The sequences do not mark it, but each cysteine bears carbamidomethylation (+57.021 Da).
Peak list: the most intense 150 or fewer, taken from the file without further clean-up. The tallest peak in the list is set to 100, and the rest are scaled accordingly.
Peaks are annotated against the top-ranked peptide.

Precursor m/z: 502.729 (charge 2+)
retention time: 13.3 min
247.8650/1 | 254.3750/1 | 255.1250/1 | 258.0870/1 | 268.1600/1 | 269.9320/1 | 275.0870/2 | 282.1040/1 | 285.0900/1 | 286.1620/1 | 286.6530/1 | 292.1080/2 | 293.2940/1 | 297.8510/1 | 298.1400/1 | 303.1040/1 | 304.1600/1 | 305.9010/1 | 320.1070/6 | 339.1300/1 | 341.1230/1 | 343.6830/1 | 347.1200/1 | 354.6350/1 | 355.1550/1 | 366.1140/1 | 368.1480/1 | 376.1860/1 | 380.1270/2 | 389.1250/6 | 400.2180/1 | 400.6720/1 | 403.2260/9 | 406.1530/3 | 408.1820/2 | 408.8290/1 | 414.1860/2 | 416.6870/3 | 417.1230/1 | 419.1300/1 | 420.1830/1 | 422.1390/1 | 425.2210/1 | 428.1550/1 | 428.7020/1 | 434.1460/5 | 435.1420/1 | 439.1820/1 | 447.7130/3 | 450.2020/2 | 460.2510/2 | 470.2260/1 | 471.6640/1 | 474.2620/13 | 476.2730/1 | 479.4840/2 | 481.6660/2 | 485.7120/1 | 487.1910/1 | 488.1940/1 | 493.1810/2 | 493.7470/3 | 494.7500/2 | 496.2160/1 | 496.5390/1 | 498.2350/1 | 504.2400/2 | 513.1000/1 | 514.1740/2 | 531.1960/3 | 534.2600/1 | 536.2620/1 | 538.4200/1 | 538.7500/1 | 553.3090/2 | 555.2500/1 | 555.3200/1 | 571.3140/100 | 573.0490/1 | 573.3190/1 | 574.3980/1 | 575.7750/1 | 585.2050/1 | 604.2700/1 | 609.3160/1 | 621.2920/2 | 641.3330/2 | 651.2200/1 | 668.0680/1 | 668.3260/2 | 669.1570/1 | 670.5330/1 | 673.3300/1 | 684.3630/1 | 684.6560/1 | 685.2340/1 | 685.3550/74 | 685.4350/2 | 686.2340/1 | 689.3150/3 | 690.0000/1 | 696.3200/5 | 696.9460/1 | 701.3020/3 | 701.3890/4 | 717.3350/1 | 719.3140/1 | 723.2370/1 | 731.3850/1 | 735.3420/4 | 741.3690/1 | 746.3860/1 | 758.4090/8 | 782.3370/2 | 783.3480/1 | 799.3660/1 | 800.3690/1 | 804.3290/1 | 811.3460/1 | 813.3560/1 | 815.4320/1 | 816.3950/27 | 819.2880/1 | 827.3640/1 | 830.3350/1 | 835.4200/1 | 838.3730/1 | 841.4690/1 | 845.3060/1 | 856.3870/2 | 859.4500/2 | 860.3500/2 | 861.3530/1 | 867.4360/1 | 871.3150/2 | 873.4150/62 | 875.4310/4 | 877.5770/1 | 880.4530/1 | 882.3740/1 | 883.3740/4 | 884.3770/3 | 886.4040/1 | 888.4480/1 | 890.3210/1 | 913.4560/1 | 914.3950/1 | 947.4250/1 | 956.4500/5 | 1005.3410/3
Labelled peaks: {"304.1600": "y2", "403.2260": "y3", "474.2620": "y4", "571.3140": "y5", "286.1620": "y5²⁺", "685.3550": "y6", "816.3950": "y7", "873.4150": "y8", "320.1070": "b3", "434.1460": "b4", "531.1960": "b5", "701.3020": "b7", "553.3090": "y5-H2O", "668.3260": "y6-NH3", "799.3660": "y7-NH3", "856.3870": "y8-NH3", "428.7020": "y8-NH3²⁺", "417.1230": "b4-NH3", "514.1740": "b5-NH3", "585.2050": "b6-NH3", "292.1080": "a3", "406.1530": "a4", "800.3690": "y7-NH3 isotope"}
Sequences that fit: {"MGMNPAVER": "near certain, 99%"}
Modified residues: none
Share of listed intensity explained: 65%
Cleavages seen: 7 of 8
Source protein: Acetyltransferase component of pyruvate dehydrogenase complex (PDIGIT_LOCUS283, A0A9W4U2Q0)
Protein positions: 406-414
Organism: Periconia digitata
Cleavage: one end was not made by the enzyme

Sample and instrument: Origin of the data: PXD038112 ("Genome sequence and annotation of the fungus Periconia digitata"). Taxonomy: Periconia digitata. Recorded for this sample: strain: Y3 (CNCM I-4278); material: mycelium. Proteolytic enzyme: trypsin. Data acquired on timsTOF Pro.